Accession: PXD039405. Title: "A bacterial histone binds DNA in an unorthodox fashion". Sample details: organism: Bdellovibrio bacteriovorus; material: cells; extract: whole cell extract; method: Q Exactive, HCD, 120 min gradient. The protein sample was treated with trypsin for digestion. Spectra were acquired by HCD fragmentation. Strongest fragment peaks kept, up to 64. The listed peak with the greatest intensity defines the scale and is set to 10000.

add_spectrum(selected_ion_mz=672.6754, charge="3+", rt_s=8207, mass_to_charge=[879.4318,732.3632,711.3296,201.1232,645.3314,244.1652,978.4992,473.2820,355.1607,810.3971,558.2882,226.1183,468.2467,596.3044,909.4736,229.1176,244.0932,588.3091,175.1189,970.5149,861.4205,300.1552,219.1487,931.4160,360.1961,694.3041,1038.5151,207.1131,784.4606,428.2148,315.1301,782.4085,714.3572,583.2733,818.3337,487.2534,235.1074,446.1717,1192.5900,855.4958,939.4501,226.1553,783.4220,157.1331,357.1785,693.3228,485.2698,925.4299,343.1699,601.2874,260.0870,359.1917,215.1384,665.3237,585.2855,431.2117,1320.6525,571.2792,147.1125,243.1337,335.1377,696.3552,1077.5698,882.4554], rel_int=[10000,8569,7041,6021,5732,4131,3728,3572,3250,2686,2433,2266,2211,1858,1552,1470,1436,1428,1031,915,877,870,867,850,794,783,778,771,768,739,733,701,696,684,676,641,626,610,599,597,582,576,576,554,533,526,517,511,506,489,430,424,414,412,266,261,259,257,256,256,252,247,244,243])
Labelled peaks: 175.12 = y1, 360.20 = y3, 473.28 = y4, 588.31 = y5, 645.33 = y6, 732.36 = y7, 879.43 = y8, 978.50 = y9, 1077.57 = y10, 1192.59 = y11, 1320.65 = y12, 229.12 = b2, 583.27 = b5, 696.36 = b6, 939.45 = b8, 1038.52 = b9, 343.17 = y3-NH3, 571.28 = y5-NH3, 714.36 = y7-H2O, 861.42 = y8-H2O, 431.21 = y8-H2O++, 201.12 = a2, 207.11 = internal-FS-CO, 215.14 = internal-EL-CO, 226.12 = internal-PQ, 235.11 = internal-FS, 243.13 = internal-EL, 244.09 = internal-QD, 260.09 = internal-SGD, 355.16 = internal-PQE, 357.18 = internal-LQD, 468.25 = internal-IPQE, 596.30 = internal-PQELQ, 711.33 = internal-PQELQD
Assignment: DIPQELQDVVFSGDLNAR
Reliability: 0.99
Alternatives: none close
Elemental formula: C87H138N24O31
Theoretical neutral mass: 2014.9960 Da
Precursor error: +4.2 ppm
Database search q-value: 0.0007
From protein: Peptidase C39-like domain-containing protein (B9G79_13360, A0A1Z3NAL1)
Residues: 24-41
Measured neutral mass: 2015.004 Da
Termini: one end was not made by the enzyme
Stretches of unproven order: D1-I2, P3-E5, N16-A17